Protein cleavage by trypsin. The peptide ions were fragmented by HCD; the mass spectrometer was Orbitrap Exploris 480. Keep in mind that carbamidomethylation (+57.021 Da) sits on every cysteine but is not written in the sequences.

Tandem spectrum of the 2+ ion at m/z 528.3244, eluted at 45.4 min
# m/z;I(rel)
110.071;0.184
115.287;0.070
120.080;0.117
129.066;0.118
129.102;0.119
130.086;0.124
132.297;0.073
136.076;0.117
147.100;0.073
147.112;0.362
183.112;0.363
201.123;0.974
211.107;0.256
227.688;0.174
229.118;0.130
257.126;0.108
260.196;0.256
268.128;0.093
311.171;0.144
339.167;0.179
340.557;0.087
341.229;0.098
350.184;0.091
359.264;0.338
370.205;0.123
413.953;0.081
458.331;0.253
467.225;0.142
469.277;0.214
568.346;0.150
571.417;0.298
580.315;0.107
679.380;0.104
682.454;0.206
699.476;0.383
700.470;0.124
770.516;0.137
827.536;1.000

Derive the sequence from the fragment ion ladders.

The precursor, m/z 528.3244 with charge state 2+, has neutral mass 1054.634 Da.

y ladder as read from the C-terminus, with water plus a proton (19.018) as the base:
y1 147.112: +128.094 = K
y2 260.196: +113.084 = L/I
y3 359.264: +99.068 = V
y4 458.331: +99.067 = V
y5 571.417: +113.086 = L/I
y6 699.476: +128.059 = Q
y7 770.516: +71.040 = A
y8 827.536: +57.020 = G
Delta mass, final y ion to intact peptide (MH+): 228.11 = tentatively D + L/I, or E + V, or M + P, or N + N, order unknown

What the steps support is <gap 228.11>GAQLVVLK; they leave the rest open. L = Leu or Ile.

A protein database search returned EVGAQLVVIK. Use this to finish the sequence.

228.11: EV, 228.111 by calculation
Its calculated mass is 1054.639 Da, and the precursor gives 1054.634.

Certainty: 99%
Peak identities: 147.112 is y1 +K, 260.196 is y2 +I, 359.264 is y3 +V, 458.331 is y4 +V, 571.417 is y5 +L, 699.476 is y6 +Q, 770.516 is y7 +A, 827.536 is y8 +G, 229.118 is b2 +EV, 129.102 is y1-H2O, 130.086 is y1-NH3, 682.454 is y6-NH3, 211.107 is b2-H2O, 268.128 is b3-H2O, 339.167 is b4-H2O, 467.225 is b5-H2O, 679.380 is b7-H2O, 201.123 is a2, 129.066 is internal-GA, 257.126 is internal-GAQ, 370.205 is internal-GAQL